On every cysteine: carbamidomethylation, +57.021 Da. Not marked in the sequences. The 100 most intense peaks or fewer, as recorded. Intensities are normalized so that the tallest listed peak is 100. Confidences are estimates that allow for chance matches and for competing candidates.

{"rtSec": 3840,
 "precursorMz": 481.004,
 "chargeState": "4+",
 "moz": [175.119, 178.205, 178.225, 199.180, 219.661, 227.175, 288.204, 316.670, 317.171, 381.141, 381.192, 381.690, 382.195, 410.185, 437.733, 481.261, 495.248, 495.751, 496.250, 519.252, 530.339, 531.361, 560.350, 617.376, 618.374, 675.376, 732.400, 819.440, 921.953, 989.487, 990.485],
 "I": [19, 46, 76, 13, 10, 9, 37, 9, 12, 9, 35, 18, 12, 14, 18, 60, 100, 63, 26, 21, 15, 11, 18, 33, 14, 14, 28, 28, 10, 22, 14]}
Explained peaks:
175.119  y1
288.204  y2
316.670  b5^2
381.192  b6^2
381.690  b6^2 M+1
382.195  b6^2 M+2
437.733  b7^2
495.248  b8^2
495.751  b8^2 M+1
496.250  b8^2 M+2
519.252  b4
530.339  y3
617.376  y4
618.374  y4 M+1
732.400  y5
819.440  y6
989.487  b8
990.485  b8 M+1
Peptide call: HLMHLELDISDSK[GG]IR, probability 0.99
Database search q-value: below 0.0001; Precursor neutral mass: 1919.987 Da

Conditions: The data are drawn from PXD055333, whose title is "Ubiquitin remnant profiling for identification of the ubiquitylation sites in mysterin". Taxon: Homo sapiens. The proteins were cleaved with trypsin. Acquisition details: instrument Orbitrap Fusion Lumos, fragmentation HCD.